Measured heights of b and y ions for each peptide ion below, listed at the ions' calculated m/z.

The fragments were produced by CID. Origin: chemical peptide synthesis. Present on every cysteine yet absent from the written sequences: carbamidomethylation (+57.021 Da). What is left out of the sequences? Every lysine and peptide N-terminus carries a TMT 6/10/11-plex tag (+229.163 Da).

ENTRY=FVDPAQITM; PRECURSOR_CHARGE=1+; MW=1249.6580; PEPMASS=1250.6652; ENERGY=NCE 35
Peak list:
377.239,40 [b1]
476.307,80 [b2]
591.334,1000 [b3]
660.339,40 [y6]
688.387,20 [b4]
759.424,100 [b5]
887.482,450 [b6]
1000.567,490 [b7]
1101.614,200 [b8]

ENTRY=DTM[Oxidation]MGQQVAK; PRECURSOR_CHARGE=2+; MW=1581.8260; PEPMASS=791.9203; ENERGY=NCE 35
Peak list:
345.197,333 [b1]
376.276,667 [y1]
447.313,1000 [y2]
546.381,333 [y3]
674.440,333 [y4]
859.520,667 [y6]
990.560,333 [y7]
1136.528,333 [b8]
1207.565,333 [b9]

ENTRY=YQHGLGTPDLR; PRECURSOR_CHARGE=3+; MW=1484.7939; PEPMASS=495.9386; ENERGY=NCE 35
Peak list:
175.119,40 [y1]
288.203,1000 [y2]
329.680,150 [y6(2+)]
358.190,340 [b4(2+)]
393.234,10 [b1]
403.230,10 [y3]
414.732,270 [y8(2+)]
443.243,130 [b6(2+)]
483.262,20 [y9(2+)]
500.283,10 [y4]
521.292,120 [b2]
542.293,10 [b8(2+)]
599.806,940 [b9(2+)]
656.348,40 [b10(2+)]
658.352,270 [y6]
715.372,20 [b4]
771.436,50 [y7]
828.457,110 [y8]

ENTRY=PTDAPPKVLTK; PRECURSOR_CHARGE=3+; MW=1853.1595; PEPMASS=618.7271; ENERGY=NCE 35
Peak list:
376.276,70 [y1]
428.271,20 [b2]
477.323,70 [y2]
523.871,20 [y5(2+)]
543.298,670 [b3]
572.397,120 [y6(2+)]
583.353,110 [b7(2+)]
590.407,120 [y3]
620.923,40 [y7(2+)]
632.887,90 [b8(2+)]
656.442,1000 [y8(2+)]
689.476,150 [y4]
711.387,10 [b5]
713.955,30 [y9(2+)]
739.953,40 [b10(2+)]
764.479,40 [y10(2+)]
1143.786,20 [y6]
1240.839,10 [y7]